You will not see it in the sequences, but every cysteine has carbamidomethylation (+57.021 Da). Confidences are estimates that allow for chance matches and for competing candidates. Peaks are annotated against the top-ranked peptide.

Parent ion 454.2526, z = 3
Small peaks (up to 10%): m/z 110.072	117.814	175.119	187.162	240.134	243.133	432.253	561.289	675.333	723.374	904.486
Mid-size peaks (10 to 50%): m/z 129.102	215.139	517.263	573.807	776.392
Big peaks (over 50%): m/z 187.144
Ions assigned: 432.253: y3; 561.289: y4; 675.333: y5; 776.392: y6; 904.486: y7; 517.263: y8^2; 573.807: y9^2; 215.139: b2; 129.102: y1-H2O; 187.144: a2; 243.133: int IE
Sequence: TLIEKTNEERK [0.99]
Calculated mass: 1359.7358 Da | Error: +0.1 ppm | Cleavages seen: 7 of 10 | Source protein: Clusterin (CLU, P10909) | Organism: Homo sapiens | Observed mass: 1359.736 Da | Order not fixed by the main ion series: T1-L2, E9-K11

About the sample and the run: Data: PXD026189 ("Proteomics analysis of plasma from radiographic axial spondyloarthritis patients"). Derived from Homo sapiens. Recorded for this sample: material: depleted plasma; treatment: adalimumab; clinical group: axial spondyloarthritis, non-responder. Protease used: trypsin. Instrument used: Q Exactive HF.